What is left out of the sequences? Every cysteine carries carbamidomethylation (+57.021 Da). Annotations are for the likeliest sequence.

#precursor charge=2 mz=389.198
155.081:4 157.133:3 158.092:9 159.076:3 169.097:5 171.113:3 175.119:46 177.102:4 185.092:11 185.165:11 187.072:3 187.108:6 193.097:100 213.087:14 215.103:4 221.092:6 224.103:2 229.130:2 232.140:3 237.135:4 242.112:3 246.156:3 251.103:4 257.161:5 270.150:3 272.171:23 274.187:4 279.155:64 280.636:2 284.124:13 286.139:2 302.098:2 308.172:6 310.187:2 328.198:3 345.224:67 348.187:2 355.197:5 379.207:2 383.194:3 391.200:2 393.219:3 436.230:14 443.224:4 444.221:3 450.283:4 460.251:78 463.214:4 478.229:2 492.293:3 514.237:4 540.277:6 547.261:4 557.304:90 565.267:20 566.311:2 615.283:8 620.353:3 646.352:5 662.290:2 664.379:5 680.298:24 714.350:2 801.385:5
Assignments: 193.097 a2, 557.304 y5, 460.251 y4, 345.224 y3, 279.155 y5^2, 175.119 y1, 213.087 internal PD, 284.124 internal PDA, 185.092 internal PD-28, 158.092 y1-17, 540.277 y5-17, 221.092 b2, 257.161 y2-17, 274.187 y2, 443.224 y4-17, 159.076 internal DA-28, 171.113 internal AV, 383.194 internal PDAV, 328.198 y3-17, 187.072 internal DA, 270.150 y5-18^2, 286.139 internal DAV
Best candidate: GYPDAVR
Confidence in the match: 0.99
Runners-up: n/a
Modifications: none; Theoretical neutral mass: 776.3817 Da; Cleavages seen: 5 of 6; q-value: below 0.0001; Protein: Gamma-glutamyltranspeptidase, putative (SPO3411, Q5LN01); Protein positions: 473-479; Protein's organism: Ruegeria pomeroyi; Residues whose order the peaks leave open: G1-Y2

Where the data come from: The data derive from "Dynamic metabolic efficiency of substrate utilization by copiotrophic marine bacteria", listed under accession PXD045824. The study's record names Alteromonas macleodii and Ruegeria pomeroyi DSS-3. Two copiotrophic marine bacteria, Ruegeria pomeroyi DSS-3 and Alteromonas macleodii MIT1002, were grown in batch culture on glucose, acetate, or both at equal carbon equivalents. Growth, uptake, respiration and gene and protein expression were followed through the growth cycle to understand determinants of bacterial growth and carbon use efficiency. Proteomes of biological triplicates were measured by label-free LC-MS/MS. Experimental condition: strain: DSS-3; material: cells; medium: acetate. Cleavage enzyme: trypsin. The instrument used was Orbitrap Fusion.